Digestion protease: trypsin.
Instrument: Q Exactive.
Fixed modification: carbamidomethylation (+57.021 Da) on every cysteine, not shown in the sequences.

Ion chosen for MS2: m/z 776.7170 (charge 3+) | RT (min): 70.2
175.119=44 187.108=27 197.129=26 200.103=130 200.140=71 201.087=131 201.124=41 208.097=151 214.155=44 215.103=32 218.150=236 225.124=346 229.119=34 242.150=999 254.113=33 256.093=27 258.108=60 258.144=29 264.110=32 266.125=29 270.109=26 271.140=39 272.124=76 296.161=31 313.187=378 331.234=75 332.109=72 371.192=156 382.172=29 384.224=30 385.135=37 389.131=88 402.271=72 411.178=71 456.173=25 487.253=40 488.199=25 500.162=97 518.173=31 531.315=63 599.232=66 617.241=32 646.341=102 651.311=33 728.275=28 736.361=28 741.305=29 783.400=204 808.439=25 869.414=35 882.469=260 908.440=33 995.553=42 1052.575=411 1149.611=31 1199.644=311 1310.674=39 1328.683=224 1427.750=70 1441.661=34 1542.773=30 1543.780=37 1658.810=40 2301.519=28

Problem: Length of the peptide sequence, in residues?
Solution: 22 amino acid residues.

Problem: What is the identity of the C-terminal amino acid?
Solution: That is lysine (K).

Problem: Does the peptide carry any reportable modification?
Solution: None to report.

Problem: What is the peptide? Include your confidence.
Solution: IQAAEGTDDVEFGIVHDEALAK, 0.99

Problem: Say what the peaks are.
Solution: 187.108 internal-DV-CO | 200.103 internal-QA | 200.140 y(2)-H2O | 201.087 internal-AE | 201.124 y(2)-NH3 | 214.155 a(2) | 215.103 internal-DV | 218.150 y(2) | 225.124 b(2)-NH3 | 229.119 internal-VE | 242.150 b(2) | 254.113 internal-AAE-H2O | 258.108 internal-AEG | 271.140 internal-QAA | 272.124 internal-AAE | 296.161 b(3)-NH3 | 313.187 b(3) | 331.234 y(3) | 332.109 internal-TDD | 384.224 b(4) | 389.131 internal-GTDD | 402.271 y(4) | 531.315 y(5) | 646.341 y(6) | 783.400 y(7) | 882.469 y(8) | 908.440 y(17)²⁺ | 995.553 y(9) | 1052.575 y(10) | 1199.644 y(11) | 1310.674 y(12)-H2O | 1328.683 y(12) | 1427.750 y(13) | 1542.773 y(14) | 1543.780 y(14) M+1

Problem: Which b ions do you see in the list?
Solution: b2, b3 and b4.

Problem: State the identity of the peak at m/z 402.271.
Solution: m/z 402.271 is labelled y(4), which refers to the last 4 residues (ALAK), charge 1+.

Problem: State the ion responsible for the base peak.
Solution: The ion b(2) accounts for m/z 242.150: the first 2 residues (IQ), charge 1+.